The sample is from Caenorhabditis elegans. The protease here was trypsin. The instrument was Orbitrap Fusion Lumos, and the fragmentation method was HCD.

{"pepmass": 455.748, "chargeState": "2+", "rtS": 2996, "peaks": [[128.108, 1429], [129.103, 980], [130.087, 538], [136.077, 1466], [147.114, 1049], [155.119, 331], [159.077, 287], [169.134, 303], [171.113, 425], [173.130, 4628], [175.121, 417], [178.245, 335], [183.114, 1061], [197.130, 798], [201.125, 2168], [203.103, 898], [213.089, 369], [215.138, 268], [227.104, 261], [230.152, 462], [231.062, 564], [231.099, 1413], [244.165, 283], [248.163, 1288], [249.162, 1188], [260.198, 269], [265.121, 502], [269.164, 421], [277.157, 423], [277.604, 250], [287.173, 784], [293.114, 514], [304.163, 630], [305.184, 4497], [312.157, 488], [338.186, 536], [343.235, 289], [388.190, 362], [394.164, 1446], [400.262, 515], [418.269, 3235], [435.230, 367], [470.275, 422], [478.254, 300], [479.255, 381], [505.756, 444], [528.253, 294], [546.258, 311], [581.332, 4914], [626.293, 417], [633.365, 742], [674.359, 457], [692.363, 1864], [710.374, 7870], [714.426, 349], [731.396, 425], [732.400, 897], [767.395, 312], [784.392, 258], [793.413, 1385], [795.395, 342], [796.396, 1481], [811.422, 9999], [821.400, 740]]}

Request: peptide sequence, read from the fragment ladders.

The precursor ion (m/z 455.748, charge 2+) has a neutral mass of 909.481 Da.

y ladder (C-terminus first), start = water + proton (19.018):
y1 147.114: +128.096 = K
y2 248.163: +101.049 = T
y3 305.184: +57.021 = G
y4 418.269: +113.085 = L/I
y5 581.332: +163.063 = Y
y6 710.374: +129.042 = E
y7 811.422: +101.048 = T
The last y ion falls 99.07 short of MH+, which corresponds to V

The matching peptide is VTEYLGTK; 909.481 Da is its calculated mass. These steps cannot tell L from I.

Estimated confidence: very high
Peak labels: 147.11 y1, 248.16 y2, 305.18 y3, 418.27 y4, 581.33 y5, 710.37 y6, 811.42 y7, 201.13 b2, 129.10 y1-H2O, 130.09 y1-NH3, 230.15 y2-H2O, 287.17 y3-H2O, 400.26 y4-H2O, 692.36 y6-H2O, 793.41 y7-H2O, 183.11 b2-H2O, 312.16 b3-H2O, 173.13 a2, 159.08 internal GT, 171.11 internal LG, 203.10 internal TE-CO, 213.09 internal TE-H2O, 231.10 internal TE, 249.16 internal YL-CO, 265.12 internal EY-CO, 277.16 internal YL, 293.11 internal EY, 394.16 internal TEY, 435.23 internal YLGT, 136.08 imm. Y